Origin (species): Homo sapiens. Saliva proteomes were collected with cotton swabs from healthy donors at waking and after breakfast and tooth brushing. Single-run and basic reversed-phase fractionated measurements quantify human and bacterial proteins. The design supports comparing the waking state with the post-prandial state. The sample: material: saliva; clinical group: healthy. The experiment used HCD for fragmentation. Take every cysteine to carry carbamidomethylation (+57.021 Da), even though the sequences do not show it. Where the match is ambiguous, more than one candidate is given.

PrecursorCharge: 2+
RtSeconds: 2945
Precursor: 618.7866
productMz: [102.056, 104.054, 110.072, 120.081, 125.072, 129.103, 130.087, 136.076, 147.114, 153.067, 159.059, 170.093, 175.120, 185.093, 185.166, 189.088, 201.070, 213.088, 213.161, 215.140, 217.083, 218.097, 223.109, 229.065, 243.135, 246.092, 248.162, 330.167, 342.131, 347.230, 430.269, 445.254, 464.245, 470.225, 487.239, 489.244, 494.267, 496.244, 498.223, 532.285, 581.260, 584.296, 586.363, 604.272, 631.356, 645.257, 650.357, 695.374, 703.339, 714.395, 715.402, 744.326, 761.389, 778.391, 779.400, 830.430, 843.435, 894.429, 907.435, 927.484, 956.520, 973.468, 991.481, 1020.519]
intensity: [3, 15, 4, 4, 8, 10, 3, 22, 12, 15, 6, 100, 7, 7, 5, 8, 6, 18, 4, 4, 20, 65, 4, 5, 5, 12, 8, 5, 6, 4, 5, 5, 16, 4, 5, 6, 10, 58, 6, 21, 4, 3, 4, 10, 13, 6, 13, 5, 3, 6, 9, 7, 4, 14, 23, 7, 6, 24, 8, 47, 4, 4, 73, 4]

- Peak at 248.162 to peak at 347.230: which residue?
  A residue mass of 99.068, that of valine (V), matches the observed gap of 99.068.

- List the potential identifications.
  NMPDEGVM[+15.9949]VTK
Confidence in the match: 99%

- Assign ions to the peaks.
  102.056 = imm. E, 104.054 = imm. M, 129.103 = y1-H2O, 130.087 = y1-NH3, 147.114 = y1, 185.093 = internal PD-CO, 213.088 = internal PD, 218.097 = a2, 229.065 = b2-NH3, 246.092 = b2, 248.162 = y2, 342.131 = internal PDE, 347.230 = y3, 430.269 = y4-CH4SO, 464.245 = y9-CH4SO++, 487.239 = y9-H2O++, 494.267 = y4, 496.244 = y9++, 498.223 = internal PDEGV, 586.363 = y6-CH4SO, 645.257 = internal PDEGVM[+15.9949], 650.357 = y6, 715.402 = y7-CH4SO, 761.389 = y7-H2O, 779.400 = y7, 830.430 = y8-CH4SO, 894.429 = y8, 927.484 = y9-CH4SO, 973.468 = y9-H2O, 991.481 = y9
Probably co-isolated: SELEM[+15.9949]VSGNVR, 2+, precursor 618.80. Ions: 175.120 = y1, 217.083 = b2, 330.167 = b3, 445.254 = y4, 532.285 = y5, 631.356 = y6, 778.391 = y7, 907.435 = y8, 1020.519 = y9